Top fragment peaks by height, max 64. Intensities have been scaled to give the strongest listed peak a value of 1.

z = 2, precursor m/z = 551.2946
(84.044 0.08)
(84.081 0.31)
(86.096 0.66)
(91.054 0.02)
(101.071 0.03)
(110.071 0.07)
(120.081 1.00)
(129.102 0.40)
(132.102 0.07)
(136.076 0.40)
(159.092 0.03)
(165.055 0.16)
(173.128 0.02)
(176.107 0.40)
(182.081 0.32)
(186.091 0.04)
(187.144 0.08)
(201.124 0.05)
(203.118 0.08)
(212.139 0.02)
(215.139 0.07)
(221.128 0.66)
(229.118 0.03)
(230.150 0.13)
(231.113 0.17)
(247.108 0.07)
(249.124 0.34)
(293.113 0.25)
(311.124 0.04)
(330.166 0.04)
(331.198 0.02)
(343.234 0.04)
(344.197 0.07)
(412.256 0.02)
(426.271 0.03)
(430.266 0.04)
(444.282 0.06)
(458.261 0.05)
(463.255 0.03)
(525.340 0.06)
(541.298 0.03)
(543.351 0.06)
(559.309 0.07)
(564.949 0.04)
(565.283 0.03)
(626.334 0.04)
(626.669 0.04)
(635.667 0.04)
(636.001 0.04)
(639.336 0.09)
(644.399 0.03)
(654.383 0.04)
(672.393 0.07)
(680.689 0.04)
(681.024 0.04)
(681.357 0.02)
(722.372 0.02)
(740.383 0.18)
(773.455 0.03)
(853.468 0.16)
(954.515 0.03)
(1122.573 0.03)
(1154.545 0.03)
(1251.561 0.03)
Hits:
  FTITKTVEY | very strong
PTMs: none
Chemical formula: C52H80N10O16
Theoretical neutral mass: 1100.5754 Da
Share of listed intensity explained: 72%
Bonds covered: 6 of 8
Species: Homo sapiens
Stretches of unproven order: K5-V7
Assigned peaks:
(84.044 0.08) imm(E-H2O)
(84.081 0.31) imm(K-NH3)
(86.096 0.66) imm(L/I)
(91.054 0.02) ?
(101.071 0.03) ?
(110.071 0.07) ?
(120.081 1.00) imm(F)
(129.102 0.40) ?
(132.102 0.07) ?
(136.076 0.40) imm(Y)
(159.092 0.03) ?
(165.055 0.16) ?
(173.128 0.02) internal TV-CO
(176.107 0.40) ?
(182.081 0.32) y1
(186.091 0.04) ?
(187.144 0.08) internal TI-CO
(201.124 0.05) internal TV
(203.118 0.08) ?
(212.139 0.02) internal TK-H2O
(215.139 0.07) internal TI
(221.128 0.66) a2
(229.118 0.03) internal VE
(230.150 0.13) internal TK
(231.113 0.17) b2-H2O
(247.108 0.07) ?
(249.124 0.34) b2
(293.113 0.25) y2-H2O
(311.124 0.04) y2
(330.166 0.04) internal TVE
(331.198 0.02) internal TKT
(343.234 0.04) internal ITK
(344.197 0.07) b3-H2O
(412.256 0.02) ?
(426.271 0.03) ?
(430.266 0.04) internal TKTV
(444.282 0.06) internal TITK
(458.261 0.05) internal KTVE
(463.255 0.03) b4
(525.340 0.06) ?
(541.298 0.03) ?
(543.351 0.06) ?
(559.309 0.07) ?
(564.949 0.04) ?
(565.283 0.03) ?
(626.334 0.04) ?
(626.669 0.04) ?
(635.667 0.04) ?
(636.001 0.04) ?
(639.336 0.09) y5
(644.399 0.03) ?
(654.383 0.04) ?
(672.393 0.07) ?
(680.689 0.04) ?
(681.024 0.04) ?
(681.357 0.02) ?
(722.372 0.02) y6-H2O
(740.383 0.18) y6
(773.455 0.03) b7-H2O
(853.468 0.16) y7
(954.515 0.03) y8
(1122.573 0.03) ?
(1154.545 0.03) ?
(1251.561 0.03) ?

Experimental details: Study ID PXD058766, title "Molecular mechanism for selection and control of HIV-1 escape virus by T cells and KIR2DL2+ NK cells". Species in the dataset: Homo sapiens and Human immunodeficiency virus 1. The sample: strain: CD4.221-C*12:02; material: B lymphoblastoid cells; treatment: HIV-1 NL4-3 PolV472A infection; genotype: virus Pol V472A mutant; time: 3 days post infection; extract: HLA class I peptides (W6/32 immunoprecipitation); fraction: even fraction pool. The peptides under study were measured in the absence of a protease digestion step. Instrument = Q Exactive HF.